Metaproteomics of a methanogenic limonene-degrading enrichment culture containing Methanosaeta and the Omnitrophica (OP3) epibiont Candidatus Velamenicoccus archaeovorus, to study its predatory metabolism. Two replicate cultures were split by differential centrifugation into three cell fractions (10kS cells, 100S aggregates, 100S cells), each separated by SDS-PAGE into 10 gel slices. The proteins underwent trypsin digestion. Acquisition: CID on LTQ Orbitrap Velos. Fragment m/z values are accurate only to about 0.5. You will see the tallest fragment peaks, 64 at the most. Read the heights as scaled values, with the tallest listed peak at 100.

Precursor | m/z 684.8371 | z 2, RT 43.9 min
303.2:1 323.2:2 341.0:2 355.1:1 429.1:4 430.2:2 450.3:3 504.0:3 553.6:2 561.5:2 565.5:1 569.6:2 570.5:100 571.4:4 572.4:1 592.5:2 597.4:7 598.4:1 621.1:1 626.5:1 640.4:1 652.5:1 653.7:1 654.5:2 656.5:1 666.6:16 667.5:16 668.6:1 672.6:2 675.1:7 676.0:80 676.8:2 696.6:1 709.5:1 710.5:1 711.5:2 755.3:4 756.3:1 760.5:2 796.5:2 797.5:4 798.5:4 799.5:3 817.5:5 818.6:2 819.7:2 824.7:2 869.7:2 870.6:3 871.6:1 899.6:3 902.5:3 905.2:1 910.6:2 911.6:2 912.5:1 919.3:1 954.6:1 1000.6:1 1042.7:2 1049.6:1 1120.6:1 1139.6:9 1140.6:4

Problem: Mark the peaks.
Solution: 450.3 -> y4, 570.5 -> y10++, 597.4 -> y5, 598.4 -> y5 13C, 676.0 -> precursor-H2O++, 755.3 -> b7-NH3, 756.3 -> b7-NH3 13C, 817.5 -> y7, 818.6 -> y7 13C, 902.5 -> b8-NH3, 1139.6 -> y10, 1140.6 -> y10 13C

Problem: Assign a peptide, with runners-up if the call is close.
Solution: QTPPQGYFFAGR - 0.99

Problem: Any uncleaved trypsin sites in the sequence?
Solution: Missed cleavages: none.